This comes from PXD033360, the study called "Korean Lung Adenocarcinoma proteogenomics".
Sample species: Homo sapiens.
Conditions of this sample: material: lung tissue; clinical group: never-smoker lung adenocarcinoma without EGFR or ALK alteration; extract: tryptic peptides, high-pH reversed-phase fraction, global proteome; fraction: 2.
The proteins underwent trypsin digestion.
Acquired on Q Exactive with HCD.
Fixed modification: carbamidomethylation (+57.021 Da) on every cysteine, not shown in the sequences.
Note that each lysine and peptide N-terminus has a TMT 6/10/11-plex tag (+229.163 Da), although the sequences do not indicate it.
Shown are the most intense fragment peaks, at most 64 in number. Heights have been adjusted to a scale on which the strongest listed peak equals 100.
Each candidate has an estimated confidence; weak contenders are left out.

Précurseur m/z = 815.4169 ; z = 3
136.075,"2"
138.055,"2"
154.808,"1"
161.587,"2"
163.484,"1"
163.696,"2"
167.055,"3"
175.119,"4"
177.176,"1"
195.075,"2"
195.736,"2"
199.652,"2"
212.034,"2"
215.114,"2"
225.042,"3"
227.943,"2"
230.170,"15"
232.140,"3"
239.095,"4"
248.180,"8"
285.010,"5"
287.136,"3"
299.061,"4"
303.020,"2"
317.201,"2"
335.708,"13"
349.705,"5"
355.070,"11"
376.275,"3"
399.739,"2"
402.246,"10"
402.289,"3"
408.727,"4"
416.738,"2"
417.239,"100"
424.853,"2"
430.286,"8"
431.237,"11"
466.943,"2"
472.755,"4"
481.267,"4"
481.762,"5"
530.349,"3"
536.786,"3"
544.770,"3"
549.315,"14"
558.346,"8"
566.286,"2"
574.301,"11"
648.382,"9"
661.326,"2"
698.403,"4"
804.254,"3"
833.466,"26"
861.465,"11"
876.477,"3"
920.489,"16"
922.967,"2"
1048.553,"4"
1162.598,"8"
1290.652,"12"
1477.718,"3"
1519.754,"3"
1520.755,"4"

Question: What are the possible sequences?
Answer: SLQM(ox)GYTQGANQSGQVFGLGR (highly likely, 90%)

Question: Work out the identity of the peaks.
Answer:
y1 +R	175.119
y2 +G	232.140
y4 +GL	402.246
y5 +F	549.315
y6 +V	648.382
y8 +GQ	833.466
y8^2	417.239
y9 +S	920.489
y10 +Q	1048.553
y11 +N	1162.598
y13 +GA	1290.652
y15 +TQ	1519.754
b1 +S	317.201
b2 +L	430.286
b3 +Q	558.346
y2-NH3	215.114
y8-NH3^2	408.727
b5-CH4SO	698.403
b6-CH4SO	861.465
a2	402.289
a3	530.349
internal TQG	287.136
imm Y	136.075
intact tag	230.170
y15 M+1	1520.755

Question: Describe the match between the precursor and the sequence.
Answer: From the calculated m/z, 815.4112, an error of +7.0 ppm follows.

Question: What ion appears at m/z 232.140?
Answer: Peak m/z 232.140 -> y2: the last 2 residues (GR), charge 1+.